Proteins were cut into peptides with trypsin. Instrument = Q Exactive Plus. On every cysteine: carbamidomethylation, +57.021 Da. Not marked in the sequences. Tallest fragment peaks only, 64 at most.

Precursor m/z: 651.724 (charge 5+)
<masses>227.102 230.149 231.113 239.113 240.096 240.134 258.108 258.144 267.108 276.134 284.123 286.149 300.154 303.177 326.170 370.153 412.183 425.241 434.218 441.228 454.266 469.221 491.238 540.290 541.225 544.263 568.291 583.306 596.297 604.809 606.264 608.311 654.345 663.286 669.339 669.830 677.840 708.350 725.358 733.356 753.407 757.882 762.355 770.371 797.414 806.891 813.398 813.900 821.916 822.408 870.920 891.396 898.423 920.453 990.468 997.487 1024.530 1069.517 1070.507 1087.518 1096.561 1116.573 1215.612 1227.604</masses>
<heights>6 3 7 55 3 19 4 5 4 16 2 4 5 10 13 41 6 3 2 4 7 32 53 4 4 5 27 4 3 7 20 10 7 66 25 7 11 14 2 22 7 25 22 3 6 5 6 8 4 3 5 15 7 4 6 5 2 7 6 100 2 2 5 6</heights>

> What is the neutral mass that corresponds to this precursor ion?
3253.584 Da, obtained as 5 × (m/z − 1.00728).

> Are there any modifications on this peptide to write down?
No modifications to list.

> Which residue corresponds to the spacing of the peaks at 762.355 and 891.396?
Observed 129.041, residue mass 129.043, matched to glutamate (E).

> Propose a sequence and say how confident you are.
THMVVTKPEGQEQFQVAEKPVEVGDGMQR
Match confidence: 99%

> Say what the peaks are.
y2 at 303.177, y3 at 434.218, y4 at 491.238, y5 at 606.264, y6 at 663.286, y7 at 762.355, y8 at 891.396, y9 at 990.468, y10 at 1087.518, y10++ at 544.263, y11 at 1215.612, y11++ at 608.311, y13++ at 708.350, y14++ at 757.882, y15++ at 821.916, b2 at 239.113, b3 at 370.153, b4 at 469.221, b5 at 568.291, b6 at 669.339, b11++ at 604.809, b13++ at 733.356, b14++ at 806.891, b15++ at 870.920, b16++ at 920.453, y2-NH3 at 286.149, y15-NH3++ at 813.398, b6-H2O++ at 326.170, b11-NH3++ at 596.297, a4 at 441.228, internal PE at 227.102, internal TK at 230.149, internal QE-H2O at 240.096, internal EK-H2O at 240.134, internal QE at 258.108, internal EK at 258.144, internal QF at 276.134, internal PEG at 284.123, internal VAE at 300.154, internal PEGQ at 412.183, internal PVEV at 425.241, internal EKPV at 454.266, internal PEGQE at 541.225, y15-NH3++ 13C at 813.900

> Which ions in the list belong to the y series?
y2, y3, y4, y5, y6, y7, y8, y9, y10, y11, y13, y14 and y15.

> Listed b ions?
b2, b3, b4, b5, b6, b11, b13, b14, b15 and b16.

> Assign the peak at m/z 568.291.
The peak at m/z 568.291 is the ion b5, which here means the first 5 residues (THMVV), charge 1+.

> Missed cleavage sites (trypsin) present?
Zero missed sites.